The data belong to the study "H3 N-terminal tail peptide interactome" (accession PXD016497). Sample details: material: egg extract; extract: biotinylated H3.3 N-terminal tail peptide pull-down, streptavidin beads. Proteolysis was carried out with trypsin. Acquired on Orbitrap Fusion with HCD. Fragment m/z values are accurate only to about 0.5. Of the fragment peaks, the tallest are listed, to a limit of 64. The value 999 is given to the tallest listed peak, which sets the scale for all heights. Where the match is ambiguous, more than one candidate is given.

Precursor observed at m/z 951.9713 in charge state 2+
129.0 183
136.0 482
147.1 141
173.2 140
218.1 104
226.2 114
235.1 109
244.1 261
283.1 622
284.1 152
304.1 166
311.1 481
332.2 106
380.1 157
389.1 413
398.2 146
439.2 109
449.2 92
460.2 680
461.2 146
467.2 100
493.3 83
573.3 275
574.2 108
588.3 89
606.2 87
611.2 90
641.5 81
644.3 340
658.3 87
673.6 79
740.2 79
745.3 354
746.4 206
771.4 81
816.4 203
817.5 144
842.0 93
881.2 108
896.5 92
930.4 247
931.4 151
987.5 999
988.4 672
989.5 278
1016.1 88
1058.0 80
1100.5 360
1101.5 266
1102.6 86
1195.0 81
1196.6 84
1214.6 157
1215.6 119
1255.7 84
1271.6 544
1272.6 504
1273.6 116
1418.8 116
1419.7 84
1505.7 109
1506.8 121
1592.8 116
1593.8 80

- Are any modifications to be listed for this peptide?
  No, nothing to report.

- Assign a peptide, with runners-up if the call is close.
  {"YFSSFGNLGNATAIAGNAK": "99%"}

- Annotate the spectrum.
  129.0: y1-18, 147.1: y1, 218.1: y2, 283.1: a2, 311.1: b2, 332.2: y3, 380.1: b3-18, 389.1: y4, 398.2: b3, 460.2: y5, 461.2: y5 M+1, 467.2: b4-18, 573.3: y6, 574.2: y6 M+1, 644.3: y7, 745.3: y8, 746.4: y8 M+1, 816.4: y9, 930.4: y10, 931.4: y10 M+1, 987.5: y11, 988.4: y11 M+1, 1100.5: y12, 1101.5: y12 M+1, 1196.6: y13-18, 1214.6: y13, 1215.6: y13 M+1, 1271.6: y14, 1272.6: y14 M+1, 1418.8: y15, 1419.7: y15 M+1, 1505.7: y16, 1506.8: y16 M+1, 1592.8: y17, 1593.8: y17 M+1

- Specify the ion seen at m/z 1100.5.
  That peak, m/z 1100.5, is y12: the last 12 residues (LGNATAIAGNAK), charge 1+.

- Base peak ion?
  The peak at m/z 987.5 comes from y11, that is, the last 11 residues (GNATAIAGNAK), charge 1+.